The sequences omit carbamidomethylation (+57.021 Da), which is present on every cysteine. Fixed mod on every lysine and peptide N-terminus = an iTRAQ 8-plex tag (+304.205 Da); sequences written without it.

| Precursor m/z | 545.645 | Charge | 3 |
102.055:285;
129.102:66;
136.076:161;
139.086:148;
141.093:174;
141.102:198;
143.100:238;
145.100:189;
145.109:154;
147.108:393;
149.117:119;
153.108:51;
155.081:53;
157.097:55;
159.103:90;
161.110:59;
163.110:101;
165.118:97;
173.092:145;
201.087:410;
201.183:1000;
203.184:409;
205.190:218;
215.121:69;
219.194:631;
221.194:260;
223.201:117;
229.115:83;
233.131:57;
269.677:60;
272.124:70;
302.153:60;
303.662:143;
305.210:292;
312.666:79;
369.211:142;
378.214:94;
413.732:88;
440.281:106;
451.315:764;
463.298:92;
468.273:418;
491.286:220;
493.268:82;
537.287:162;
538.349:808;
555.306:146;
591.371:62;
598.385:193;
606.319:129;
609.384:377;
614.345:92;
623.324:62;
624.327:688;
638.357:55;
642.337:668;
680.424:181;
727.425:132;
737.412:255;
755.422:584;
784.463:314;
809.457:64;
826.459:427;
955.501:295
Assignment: YSSLAEAASK (confidence 99%)
Elemental formula: C58[13C]14H119N17[15N]2O23; Protein's organism: Homo sapiens; Order not fixed by the main ion series: none
Explained peaks: {"E immonium": 102.055, "Y immonium": 136.076, "AE-CO internal": 173.092, "AE internal": 201.087, "y(2) 2+": 269.677, "AEA internal": 272.124, "cleaved tag": 305.210, "a(1)": 440.281, "y(1)": 451.315, "b(1)": 468.273, "y(2)": 538.349, "b(2)": 555.306, "y(3)-H2O": 591.371, "y(3)": 609.384, "a(3)": 614.345, "b(3)-H2O": 624.327, "b(3)": 642.337, "y(4)": 680.424, "a(4)": 727.425, "b(4)-H2O": 737.412, "b(4)": 755.422, "y(5)": 809.457, "b(5)": 826.459, "b(6)": 955.501}

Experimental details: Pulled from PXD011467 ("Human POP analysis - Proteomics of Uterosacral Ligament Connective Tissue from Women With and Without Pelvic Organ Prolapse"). The sample material stems from Homo sapiens. The sample: material: uterosacral ligament connective tissue. Digestion was done with trypsin. Analysis was carried out on Q Exactive.